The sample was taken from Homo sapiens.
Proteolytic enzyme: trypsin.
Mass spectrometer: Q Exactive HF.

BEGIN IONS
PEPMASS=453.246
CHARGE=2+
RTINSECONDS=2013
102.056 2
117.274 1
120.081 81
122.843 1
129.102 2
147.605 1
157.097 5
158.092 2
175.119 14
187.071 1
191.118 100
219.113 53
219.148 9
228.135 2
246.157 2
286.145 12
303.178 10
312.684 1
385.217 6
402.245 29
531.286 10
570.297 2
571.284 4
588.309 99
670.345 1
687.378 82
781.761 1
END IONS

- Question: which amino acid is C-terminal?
  Arginine, written R.

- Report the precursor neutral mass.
  It is 904.477 Da, since (m/z − 1.00728) × 2 gives that value.

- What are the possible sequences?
  AFVGEVGAR
Est. probability: 0.99

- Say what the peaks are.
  [(102.056, "immonium E"), (120.081, "immonium F"), (129.102, "internal-VG-CO"), (157.097, "internal-VG"), (158.092, "y_1-NH3"), (175.119, "y_1"), (187.071, "internal-GE"), (191.118, "a_2"), (219.113, "b_2"), (228.135, "internal-VGA"), (246.157, "y_2"), (286.145, "y_6-NH3^2"), (303.178, "y_3"), (385.217, "y_4-NH3"), (402.245, "y_4"), (531.286, "y_5"), (570.297, "y_6-H2O"), (571.284, "y_6-NH3"), (588.309, "y_6"), (670.345, "y_7-NH3"), (687.378, "y_7")]

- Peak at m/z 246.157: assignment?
  The ion at m/z 246.157 is y_2, corresponding to the last 2 residues (AR), charge 1+.

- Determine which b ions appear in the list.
  b2.

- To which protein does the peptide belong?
  Formimidoyltransferase-cyclodeaminase (FTCD, O95954), residues 342 to 350.

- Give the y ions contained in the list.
  y1, y2, y3, y4, y5, y6 and y7.